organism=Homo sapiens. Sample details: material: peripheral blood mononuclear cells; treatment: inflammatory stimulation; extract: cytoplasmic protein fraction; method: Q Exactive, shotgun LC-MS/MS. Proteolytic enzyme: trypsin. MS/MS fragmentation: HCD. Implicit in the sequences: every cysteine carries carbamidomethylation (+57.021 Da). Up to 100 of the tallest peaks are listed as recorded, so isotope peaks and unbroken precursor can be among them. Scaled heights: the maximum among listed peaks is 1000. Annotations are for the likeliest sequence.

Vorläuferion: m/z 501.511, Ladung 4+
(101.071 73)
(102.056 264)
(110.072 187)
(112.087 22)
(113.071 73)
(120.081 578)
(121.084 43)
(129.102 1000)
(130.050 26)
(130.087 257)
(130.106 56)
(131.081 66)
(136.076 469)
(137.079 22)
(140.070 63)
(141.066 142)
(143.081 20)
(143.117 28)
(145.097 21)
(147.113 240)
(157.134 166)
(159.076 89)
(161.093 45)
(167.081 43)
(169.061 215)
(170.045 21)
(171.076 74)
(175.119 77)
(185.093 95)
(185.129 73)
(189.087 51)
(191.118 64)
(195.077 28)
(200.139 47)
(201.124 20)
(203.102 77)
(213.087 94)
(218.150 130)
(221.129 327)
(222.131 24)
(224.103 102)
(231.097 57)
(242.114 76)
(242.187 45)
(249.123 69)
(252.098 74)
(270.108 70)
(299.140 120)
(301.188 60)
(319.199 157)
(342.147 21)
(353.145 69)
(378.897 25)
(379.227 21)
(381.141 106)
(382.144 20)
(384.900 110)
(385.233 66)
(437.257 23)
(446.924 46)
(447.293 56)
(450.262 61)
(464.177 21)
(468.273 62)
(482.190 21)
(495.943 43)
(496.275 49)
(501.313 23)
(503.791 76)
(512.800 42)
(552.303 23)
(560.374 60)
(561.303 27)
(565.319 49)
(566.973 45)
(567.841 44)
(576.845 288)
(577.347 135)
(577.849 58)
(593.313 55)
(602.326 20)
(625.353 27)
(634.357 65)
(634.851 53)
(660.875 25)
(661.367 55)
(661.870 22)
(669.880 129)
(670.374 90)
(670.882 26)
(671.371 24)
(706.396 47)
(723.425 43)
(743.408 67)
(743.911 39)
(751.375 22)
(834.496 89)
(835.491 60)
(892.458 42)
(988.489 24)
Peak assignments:
y1 +K	147.11
y2 +A	218.15
y3 +T	319.20
y4 +K	447.29
y5 +L	560.37
y10 2+	576.85
y10 3+	384.90
y11 2+ +D	634.36
y12 2+ +A	669.88
y12 3+	446.92
y13 2+ +F	743.41
y13 3+	495.94
y1-H2O	129.10
y1-NH3	130.09
y2-H2O	200.14
y2-NH3	201.12
y3-H2O	301.19
y10-H2O 2+	567.84
y11-H2O 2+	625.35
y12-H2O 2+	660.88
y12-NH3 2+	661.37
b2-H2O	169.06
b3-H2O	270.11
a1	102.06
a2	159.08
H immonium	110.07
R-NH3 immonium	112.09
F immonium	120.08
F immonium isotope	121.08
y1-H2O isotope	130.11
y10 3+ isotope	385.23
y13 3+ isotope	496.28
y10 2+ isotope	577.35
y10 2+ 2nd isotope	577.85
y12-NH3 2+ isotope	661.87
y13 2+ isotope	743.91
Top hit: EGTETFADHREGILKTAK (near certain)
Intensity explained: 54% | Protein match: Talin-1 (TLN1, Q9Y490) | Protein's organism: Homo sapiens | Observed mass: 2002.015 Da